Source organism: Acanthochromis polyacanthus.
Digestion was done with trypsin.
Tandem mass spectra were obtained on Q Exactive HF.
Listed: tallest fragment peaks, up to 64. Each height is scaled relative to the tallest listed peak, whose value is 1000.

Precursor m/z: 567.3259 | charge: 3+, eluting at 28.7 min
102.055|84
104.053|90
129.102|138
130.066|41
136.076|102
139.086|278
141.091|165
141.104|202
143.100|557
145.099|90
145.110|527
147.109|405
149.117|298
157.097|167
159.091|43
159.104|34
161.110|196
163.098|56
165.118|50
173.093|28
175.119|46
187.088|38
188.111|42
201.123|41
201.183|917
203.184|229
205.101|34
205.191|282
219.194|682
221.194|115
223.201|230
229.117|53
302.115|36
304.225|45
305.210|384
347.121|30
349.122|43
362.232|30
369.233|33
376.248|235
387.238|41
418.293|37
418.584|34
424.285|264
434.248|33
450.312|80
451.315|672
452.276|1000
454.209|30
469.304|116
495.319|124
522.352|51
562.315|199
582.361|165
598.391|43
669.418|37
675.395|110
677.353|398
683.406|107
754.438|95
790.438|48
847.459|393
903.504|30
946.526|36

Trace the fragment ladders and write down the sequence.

The precursor at m/z 567.3259 with charge 3+ has a neutral mass of 1698.956 Da.

y ions read from the C-terminal end; the starting point is water plus a proton (19.018):
y1 451.315: +432.297 = K(+304.21)
y2 582.361: +131.046 = M
y3 683.406: +101.045 = T
y4 754.438: +71.032 = A
Subtract the last y ion from the whole peptide (MH+): 945.53 = unidentified residues

b ladder (N-terminus first), start = proton (1.007):
b1 376.248: +375.241 = A with the terminal +304.21
b3 677.353: +301.105 = a gap that fits D + W (order open)
b4 790.438: +113.085 = L/I
b5 847.459: +57.021 = G
b6 946.526: +99.067 = V

From these steps alone: [iTRAQ8plex]-A[gap 301.105]LGVATMK[iTRAQ8plex]. Each L may be isoleucine.

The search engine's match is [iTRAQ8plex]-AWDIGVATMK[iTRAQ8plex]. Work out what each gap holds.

- WD: calculated 301.106, observed 301.105
Whole peptide: calculated 1698.959 Da, measured 1698.956.

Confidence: 0.99
Matched peaks:
104.053 → immonium M
159.091 → immonium W
305.210 → tag ion
376.248 → b1
451.315 → y1
582.361 → y2
677.353 → b3
683.406 → y3
754.438 → y4
790.438 → b4
847.459 → b5
946.526 → b6